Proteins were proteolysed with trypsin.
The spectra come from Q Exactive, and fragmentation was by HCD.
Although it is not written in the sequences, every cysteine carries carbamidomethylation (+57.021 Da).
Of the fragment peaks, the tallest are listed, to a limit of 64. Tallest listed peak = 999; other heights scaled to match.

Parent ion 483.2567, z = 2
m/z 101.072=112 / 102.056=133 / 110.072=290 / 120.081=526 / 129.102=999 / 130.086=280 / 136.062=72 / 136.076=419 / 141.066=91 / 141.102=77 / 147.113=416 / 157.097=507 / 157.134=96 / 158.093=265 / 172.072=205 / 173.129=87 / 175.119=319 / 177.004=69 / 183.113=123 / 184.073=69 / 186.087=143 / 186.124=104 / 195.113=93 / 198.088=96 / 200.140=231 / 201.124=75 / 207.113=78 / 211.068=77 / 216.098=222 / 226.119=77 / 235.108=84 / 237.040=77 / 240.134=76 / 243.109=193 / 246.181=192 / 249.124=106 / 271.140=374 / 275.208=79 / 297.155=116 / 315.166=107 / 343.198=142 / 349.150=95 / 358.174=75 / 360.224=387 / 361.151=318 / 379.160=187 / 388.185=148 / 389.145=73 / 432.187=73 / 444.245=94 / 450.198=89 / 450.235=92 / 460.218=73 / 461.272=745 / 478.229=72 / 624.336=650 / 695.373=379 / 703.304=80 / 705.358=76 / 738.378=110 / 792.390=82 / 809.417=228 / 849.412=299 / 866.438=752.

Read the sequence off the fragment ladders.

The uncharged mass of the precursor at m/z 483.2567 (2+) is 964.499 Da.

y ions, from the C-terminus, starting at water plus a proton (19.018):
y1 147.113: +128.095 = K
y2 246.181: +99.068 = V
y3 360.224: +114.043 = N
y4 461.272: +101.048 = T
y5 624.336: +163.064 = Y
y6 695.373: +71.037 = A
y7 809.417: +114.044 = N
y8 866.438: +57.021 = G
Step from the last y ion to MH+: 99.07 = V

b ladder, starting at 1.007 for a proton, read from the N-terminus:
b 157.097: +156.090 = a gap, perhaps R, or G + V
b 271.140: +114.043 = N

It matches VGNAYTNVK, which is 964.498 Da by calculation.

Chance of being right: 99%
Fragment matches: 147.113: y1 +K, 246.181: y2 +V, 360.224: y3 +N, 461.272: y4 +T, 624.336: y5 +Y, 695.373: y6 +A, 809.417: y7 +N, 866.438: y8 +G, 157.097: b2 +VG, 271.140: b3 +N, 130.086: y1-NH3, 343.198: y3-NH3, 444.245: y4-NH3, 792.390: y7-NH3, 849.412: y8-NH3, 703.304: b7-NH3, 129.102: a2, 158.093: internal NA-CO, 172.072: internal GN, 186.087: internal NA, 198.088: internal TN-H2O, 207.113: internal AY-CO, 216.098: internal TN, 235.108: internal AY, 243.109: internal GNA, 297.155: internal TNV-H2O, 315.166: internal TNV, 349.150: internal NAY, 361.151: internal YTN-H2O, 379.160: internal YTN, 450.198: internal NAYT, 478.229: internal YTNV, 136.076: Imm-Y